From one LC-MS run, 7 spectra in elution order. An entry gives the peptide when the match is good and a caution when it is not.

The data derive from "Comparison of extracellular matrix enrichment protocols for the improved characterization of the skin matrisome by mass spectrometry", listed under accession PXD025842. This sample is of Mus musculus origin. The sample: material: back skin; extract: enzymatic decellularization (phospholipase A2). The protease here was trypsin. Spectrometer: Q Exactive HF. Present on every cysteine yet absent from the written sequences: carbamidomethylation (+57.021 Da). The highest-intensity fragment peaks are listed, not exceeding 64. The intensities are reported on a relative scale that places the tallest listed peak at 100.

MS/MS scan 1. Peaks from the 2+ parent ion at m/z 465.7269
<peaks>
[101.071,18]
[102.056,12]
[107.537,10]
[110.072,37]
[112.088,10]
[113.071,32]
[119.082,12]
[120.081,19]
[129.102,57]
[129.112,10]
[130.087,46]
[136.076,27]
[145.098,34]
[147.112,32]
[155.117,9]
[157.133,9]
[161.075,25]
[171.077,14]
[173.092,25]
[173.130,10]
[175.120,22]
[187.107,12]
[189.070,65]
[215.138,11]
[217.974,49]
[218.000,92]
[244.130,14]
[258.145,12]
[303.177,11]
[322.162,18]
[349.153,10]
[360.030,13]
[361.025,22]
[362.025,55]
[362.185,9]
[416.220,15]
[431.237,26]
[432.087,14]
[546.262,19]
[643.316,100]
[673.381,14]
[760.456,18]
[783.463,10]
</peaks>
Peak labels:
  175.120 y1
  303.177 y3
  431.237 y4
  546.262 y5
  643.316 y6
  322.162 y6++
  189.070 b2
  161.075 a2
  101.071 Imm-Q
  112.088 Imm-R-NH3
Ranked matches:
1. GMVPDQAGR, 99%
Calculated mass: 929.4389 Da
Explained intensity: 29%
Observed mass: 929.439 Da

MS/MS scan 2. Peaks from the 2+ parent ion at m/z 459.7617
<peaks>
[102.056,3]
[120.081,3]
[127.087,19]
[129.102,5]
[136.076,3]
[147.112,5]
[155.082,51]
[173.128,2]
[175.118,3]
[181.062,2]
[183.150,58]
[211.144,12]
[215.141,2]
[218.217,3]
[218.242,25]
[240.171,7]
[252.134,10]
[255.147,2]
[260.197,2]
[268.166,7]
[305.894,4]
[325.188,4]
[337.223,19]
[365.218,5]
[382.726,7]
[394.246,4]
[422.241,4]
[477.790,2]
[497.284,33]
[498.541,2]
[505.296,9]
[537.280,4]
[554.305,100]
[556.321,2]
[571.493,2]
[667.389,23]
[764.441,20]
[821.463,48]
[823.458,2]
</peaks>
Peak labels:
  175.118 y1
  497.284 y5
  554.305 y6
  667.389 y7
  764.441 y8
  382.726 y8++
  821.463 y9
  155.082 b2
  252.134 b3
  365.218 b4
  422.241 b5
  255.147 y2-NH3
  537.280 y6-NH3
  127.087 a2
  337.223 a4
  394.246 a5
  183.150 int PI-CO
  211.144 int PI
  268.166 int GPI
  325.188 int GPIG
Ranked matches:
1. PGPIGPAGPR, 90%
2. GPLPLEHR, 5%
More than one peptide fits the precursor and some of the fragments.
Calculated mass: 917.5083 Da
Explained intensity: 83%
Observed mass: 917.509 Da

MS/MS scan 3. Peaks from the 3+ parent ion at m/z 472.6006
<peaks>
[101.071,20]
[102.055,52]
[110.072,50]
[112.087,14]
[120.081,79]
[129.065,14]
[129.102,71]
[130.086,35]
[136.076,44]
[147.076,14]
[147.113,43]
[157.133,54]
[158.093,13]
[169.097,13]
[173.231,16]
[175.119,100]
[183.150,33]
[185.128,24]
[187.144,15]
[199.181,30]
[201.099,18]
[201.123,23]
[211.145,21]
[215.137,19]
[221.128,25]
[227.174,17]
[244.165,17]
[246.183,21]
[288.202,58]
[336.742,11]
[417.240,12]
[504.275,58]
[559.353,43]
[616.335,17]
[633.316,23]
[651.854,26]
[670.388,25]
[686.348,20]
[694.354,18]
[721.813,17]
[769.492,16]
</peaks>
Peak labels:
  175.119 y1
  288.202 y2
  417.240 y3
  504.275 y4
  633.316 y5
  616.335 y10++
  651.854 y11++
  185.128 b2
  670.388 b6
  158.093 y1-NH3
  157.133 a2
  102.055 Imm-E
  112.087 Imm-R-NH3
Ranked matches:
1. LAIRESIESEIR, 99%
Calculated mass: 1414.7780 Da
Explained intensity: 38%
Observed mass: 1414.780 Da

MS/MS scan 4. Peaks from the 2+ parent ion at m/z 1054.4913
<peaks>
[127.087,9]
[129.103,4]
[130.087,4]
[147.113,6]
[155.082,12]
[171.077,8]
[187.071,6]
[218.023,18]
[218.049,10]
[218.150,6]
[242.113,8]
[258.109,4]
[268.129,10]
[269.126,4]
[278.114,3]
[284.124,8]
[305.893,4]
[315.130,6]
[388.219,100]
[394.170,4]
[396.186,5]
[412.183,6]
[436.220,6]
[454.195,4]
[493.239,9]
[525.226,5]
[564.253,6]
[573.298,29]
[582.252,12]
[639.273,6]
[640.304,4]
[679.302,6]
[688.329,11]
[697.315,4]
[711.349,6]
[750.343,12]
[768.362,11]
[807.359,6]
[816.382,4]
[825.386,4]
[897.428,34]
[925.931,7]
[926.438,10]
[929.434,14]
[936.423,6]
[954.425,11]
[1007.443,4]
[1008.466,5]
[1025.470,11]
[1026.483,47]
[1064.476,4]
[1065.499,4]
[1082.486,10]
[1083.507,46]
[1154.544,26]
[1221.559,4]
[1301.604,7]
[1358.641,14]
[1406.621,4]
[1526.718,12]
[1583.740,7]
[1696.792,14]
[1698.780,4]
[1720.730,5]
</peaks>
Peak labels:
  147.113 y1
  954.425 y8
  1082.486 y9
  1026.483 b9
  1154.544 b10
  129.103 y1-H2O
  130.087 y1-NH3
  936.423 y8-H2O
  1064.476 y9-H2O
  1008.466 b9-H2O
Ranked matches:
1. M(+15.99)MPHANKVTQTFGENMQK, 40%
2. MM(+15.99)PHANKVTQTFGENMQK, 20%
3. none of these, 40%
Localization is not certain.
Observed mass: 2106.968 Da

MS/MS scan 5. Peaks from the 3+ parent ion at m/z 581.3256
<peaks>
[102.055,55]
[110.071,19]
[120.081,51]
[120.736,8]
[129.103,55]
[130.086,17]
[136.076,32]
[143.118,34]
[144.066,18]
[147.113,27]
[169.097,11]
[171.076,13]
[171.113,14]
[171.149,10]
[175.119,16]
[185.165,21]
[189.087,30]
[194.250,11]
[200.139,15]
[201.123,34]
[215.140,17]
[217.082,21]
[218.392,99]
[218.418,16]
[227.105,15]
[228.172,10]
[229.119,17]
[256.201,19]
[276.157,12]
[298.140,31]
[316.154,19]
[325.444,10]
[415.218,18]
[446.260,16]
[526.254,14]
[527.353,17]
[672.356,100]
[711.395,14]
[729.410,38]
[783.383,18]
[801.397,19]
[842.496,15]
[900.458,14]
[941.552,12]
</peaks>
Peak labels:
  147.113 y1
  276.157 y2
  446.260 y4
  672.356 y6
  801.397 y7
  900.458 y8
  217.082 b2
  415.218 b4
  729.410 b7
  842.496 b8
  129.103 y1-H2O
  130.086 y1-NH3
  783.383 y7-H2O
  298.140 b3-H2O
  711.395 b7-H2O
  189.087 a2
  526.254 int PEGIE
  102.055 Imm-E
Ranked matches:
1. DTVVKSVIVEPEGIEK, 99%
Calculated mass: 1740.9509 Da
Explained intensity: 48%
Observed mass: 1740.955 Da

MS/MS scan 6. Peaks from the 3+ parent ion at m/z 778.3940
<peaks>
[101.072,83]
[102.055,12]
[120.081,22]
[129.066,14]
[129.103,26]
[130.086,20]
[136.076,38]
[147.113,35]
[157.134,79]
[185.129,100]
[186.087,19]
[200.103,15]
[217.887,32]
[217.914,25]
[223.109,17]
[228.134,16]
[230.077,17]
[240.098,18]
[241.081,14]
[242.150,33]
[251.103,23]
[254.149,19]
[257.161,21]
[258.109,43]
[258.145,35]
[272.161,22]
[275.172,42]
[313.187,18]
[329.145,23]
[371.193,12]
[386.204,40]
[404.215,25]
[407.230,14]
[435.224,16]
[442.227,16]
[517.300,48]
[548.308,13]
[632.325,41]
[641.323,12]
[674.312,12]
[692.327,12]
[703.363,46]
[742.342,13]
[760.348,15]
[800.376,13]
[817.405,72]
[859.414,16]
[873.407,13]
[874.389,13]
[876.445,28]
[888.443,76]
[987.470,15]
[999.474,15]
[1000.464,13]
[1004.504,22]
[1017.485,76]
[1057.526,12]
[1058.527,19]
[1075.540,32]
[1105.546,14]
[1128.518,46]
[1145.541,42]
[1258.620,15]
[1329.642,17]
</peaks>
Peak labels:
  147.113 y1
  275.172 y2
  404.215 y3
  517.300 y4
  632.325 y5
  703.363 y6
  817.405 y7
  888.443 y8
  1017.485 y9
  1145.541 y10
  1258.620 y11
  185.129 b2
  272.161 b3
  435.224 b4
  548.308 b5
  876.445 b8
  1004.504 b9
  1075.540 b10
  129.103 y1-H2O
  130.086 y1-NH3
  257.161 y2-H2O
  258.145 y2-NH3
  386.204 y3-H2O
  800.376 y7-NH3
  999.474 y9-H2O
  1000.464 y9-NH3
  1128.518 y10-NH3
  254.149 b3-H2O
  760.348 b7-NH3
  859.414 b8-NH3
  987.470 b9-NH3
  1057.526 b10-H2O
  157.134 a2
  407.230 a4
  186.087 int AN
  200.103 int QA
  223.109 int SY-CO
  228.134 int VQ
  230.077 int DN
  240.098 int QE-H2O
  242.150 int LQ
  251.103 int SY
  258.109 int QE
  313.187 int QAL
  329.145 int DNV
  371.193 int LQE
  442.227 int LDNV
  101.072 Imm-Q
  102.055 Imm-E
  136.076 Imm-Y
Ranked matches:
1. LASYLDNVQALQEANADLEQK, 99%
Calculated mass: 2332.1547 Da
Explained intensity: 87%
Observed mass: 2332.160 Da

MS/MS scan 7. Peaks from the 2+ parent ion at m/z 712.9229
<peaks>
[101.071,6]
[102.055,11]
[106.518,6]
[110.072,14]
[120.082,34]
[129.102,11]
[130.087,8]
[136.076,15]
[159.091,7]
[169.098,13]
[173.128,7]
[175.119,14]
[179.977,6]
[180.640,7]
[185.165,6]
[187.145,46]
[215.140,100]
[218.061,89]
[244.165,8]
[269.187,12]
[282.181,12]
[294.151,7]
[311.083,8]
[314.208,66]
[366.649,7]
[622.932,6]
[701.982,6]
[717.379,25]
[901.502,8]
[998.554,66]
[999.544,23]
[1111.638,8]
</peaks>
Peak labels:
  717.379 y7
  901.502 y9
  998.554 y10
  1111.638 y11
  215.140 b2
  314.208 b3
  129.102 y1-H2O
  130.087 y1-NH3
  187.145 a2
  169.098 int PA
  282.181 int LPA
Ranked matches:
1. TLVLPALPLSSADK, 90%
Calculated mass: 1423.8286 Da
Explained intensity: 55%
Observed mass: 1423.831 Da